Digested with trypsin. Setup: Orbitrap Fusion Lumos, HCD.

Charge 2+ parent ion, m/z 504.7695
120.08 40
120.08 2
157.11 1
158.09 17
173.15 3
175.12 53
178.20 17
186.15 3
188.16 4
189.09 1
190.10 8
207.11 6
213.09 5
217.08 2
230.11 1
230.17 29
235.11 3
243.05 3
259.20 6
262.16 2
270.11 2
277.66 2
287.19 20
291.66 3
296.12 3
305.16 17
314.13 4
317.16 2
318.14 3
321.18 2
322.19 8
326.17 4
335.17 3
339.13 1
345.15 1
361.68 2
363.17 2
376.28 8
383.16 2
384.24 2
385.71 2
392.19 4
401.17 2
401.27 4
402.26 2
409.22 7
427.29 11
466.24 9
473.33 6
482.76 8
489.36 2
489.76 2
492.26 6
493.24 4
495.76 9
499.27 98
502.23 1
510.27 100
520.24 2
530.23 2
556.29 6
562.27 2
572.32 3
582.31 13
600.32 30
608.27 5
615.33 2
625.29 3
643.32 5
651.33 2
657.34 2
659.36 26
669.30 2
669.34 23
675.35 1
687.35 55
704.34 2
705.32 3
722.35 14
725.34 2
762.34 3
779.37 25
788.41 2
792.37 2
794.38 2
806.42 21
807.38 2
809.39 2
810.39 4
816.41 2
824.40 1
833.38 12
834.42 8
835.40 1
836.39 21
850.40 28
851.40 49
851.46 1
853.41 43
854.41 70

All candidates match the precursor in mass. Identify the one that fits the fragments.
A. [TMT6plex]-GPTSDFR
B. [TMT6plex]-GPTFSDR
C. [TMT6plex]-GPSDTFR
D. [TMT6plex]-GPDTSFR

The answer is D. Matched ions (b and y): 10 for A, 7 for B, 9 for C and 13 for D.

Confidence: 0.99
Peak labels: 120.08 is Imm-F, 157.11 is y1-H2O, 158.09 is y1-NH3, 175.12 is y1, 189.09 is internal TS, 207.11 is internal SF-CO, 213.09 is internal PD, 217.08 is internal DT, 230.17 is cleaved tag, 235.11 is internal SF, 259.20 is a1, 287.19 is b1, 296.12 is internal PDT-H2O, 305.16 is y2-NH3, 314.13 is internal PDT, 322.19 is y2, 361.68 is y6++, 384.24 is b2, 392.19 is y3-NH3, 401.17 is internal PDTS, 409.22 is y3, 492.26 is y4-H2O, 493.24 is y4-NH3, 495.76 is precursor-H2O++, 499.27 is b3, 510.27 is y4, 572.32 is a4, 582.31 is b4-H2O, 600.32 is b4, 608.27 is y5-NH3, 625.29 is y5, 659.36 is a5, 669.34 is b5-H2O, 687.35 is b5, 704.34 is y6-H2O, 705.32 is y6-NH3, 722.35 is y6, 806.42 is a6, 816.41 is b6-H2O, 834.42 is b6